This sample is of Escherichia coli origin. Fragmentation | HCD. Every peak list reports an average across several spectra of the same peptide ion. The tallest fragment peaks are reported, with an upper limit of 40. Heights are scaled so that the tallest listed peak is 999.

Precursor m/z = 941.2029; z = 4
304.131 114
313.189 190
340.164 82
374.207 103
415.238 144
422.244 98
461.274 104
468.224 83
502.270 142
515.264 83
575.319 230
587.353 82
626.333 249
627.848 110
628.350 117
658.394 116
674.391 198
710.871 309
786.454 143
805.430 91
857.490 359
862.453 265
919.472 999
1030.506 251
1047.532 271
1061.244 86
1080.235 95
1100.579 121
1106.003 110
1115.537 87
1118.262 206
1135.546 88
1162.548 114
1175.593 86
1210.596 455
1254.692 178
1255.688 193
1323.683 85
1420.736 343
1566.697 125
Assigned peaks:
- y4, 461.274
- y5 +N, 575.319
- y6 +V, 674.391
- y7 +M, 805.430
- y8 +G, 862.453
- y9 +G, 919.472
- y10 +Q, 1047.532
- y11 +Y, 1210.596
- y12 +I, 1323.683
- y13 +P, 1420.736
- y13++, 710.871
- y31+++, 1135.546
- y10-NH3, 1030.506
- y10-H2O++, 515.264
- b5-H2O, 340.164
- b6-H2O, 468.224
- b22-H2O++, 1106.003
- b23-H2O++, 1162.548
- int. PIY, 374.207
- int. PIYQ, 502.270
Peptide candidates:
1. GAAGTQYDDSNMGQNKVGLSFSLPIYQGGMVNSQVK, probability 0.90
Theoretical neutral mass: 3760.7825 Da | Backbone bonds with an ion: 11 of 35 | Order taken from the database: G1-T5, Q6-L23, S33-K36